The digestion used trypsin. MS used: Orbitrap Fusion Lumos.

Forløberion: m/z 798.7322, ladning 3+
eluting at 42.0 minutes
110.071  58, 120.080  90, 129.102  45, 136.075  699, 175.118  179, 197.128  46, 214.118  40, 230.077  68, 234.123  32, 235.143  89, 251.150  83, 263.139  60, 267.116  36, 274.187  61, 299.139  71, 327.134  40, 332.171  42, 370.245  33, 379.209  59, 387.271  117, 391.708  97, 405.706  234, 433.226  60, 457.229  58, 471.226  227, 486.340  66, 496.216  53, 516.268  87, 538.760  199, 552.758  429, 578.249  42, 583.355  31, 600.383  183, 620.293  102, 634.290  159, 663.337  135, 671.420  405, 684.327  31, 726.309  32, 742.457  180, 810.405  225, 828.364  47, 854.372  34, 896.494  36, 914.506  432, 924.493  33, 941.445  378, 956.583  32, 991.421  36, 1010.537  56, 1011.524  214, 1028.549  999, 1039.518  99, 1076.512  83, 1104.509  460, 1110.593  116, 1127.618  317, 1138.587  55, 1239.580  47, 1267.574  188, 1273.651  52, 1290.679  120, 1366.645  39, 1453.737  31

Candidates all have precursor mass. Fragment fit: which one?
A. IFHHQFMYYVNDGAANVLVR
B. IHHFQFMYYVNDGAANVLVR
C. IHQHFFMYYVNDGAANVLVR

Pick C, IHQHFFMYYVNDGAANVLVR. Looking at matched b and y ions, we get 23 for A, 24 for B and 26 for C.

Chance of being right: 99%
Annotation: 110.07 = immonium H | 120.08 = immonium F | 136.08 = immonium Y | 175.12 = y(1)+ | 214.12 = int. VN | 230.08 = int. ND | 235.14 = int. YV-CO | 251.15 = b(2)+ | 263.14 = int. YV | 274.19 = y(2)+ | 299.14 = int. YY-CO | 327.13 = int. YY | 332.17 = b(5)++ | 370.25 = y(3)-NH3+ | 379.21 = b(3)+ | 387.27 = y(3)+ | 405.71 = b(6)++ | 471.23 = b(7)++ | 486.34 = y(4)+ | 516.27 = b(4)+ | 552.76 = b(8)++ | 583.36 = y(5)-NH3+ | 600.38 = y(5)+ | 634.29 = b(9)++ | 663.34 = b(5)+ | 671.42 = y(6)+ | 742.46 = y(7)+ | 810.41 = b(6)+ | 896.49 = y(9)-H2O+ | 914.51 = y(9)+ | 941.45 = b(7)+ | 1010.54 = y(10)-H2O+ | 1011.52 = y(10)-NH3+ | 1028.55 = y(10)+ | 1076.51 = a(8)+ | 1104.51 = b(8)+ | 1110.59 = y(11)-NH3+ | 1127.62 = y(11)+ | 1239.58 = a(9)+ | 1267.57 = b(9)+ | 1273.65 = y(12)-NH3+ | 1290.68 = y(12)+ | 1366.65 = b(10)+ | 1453.74 = y(13)+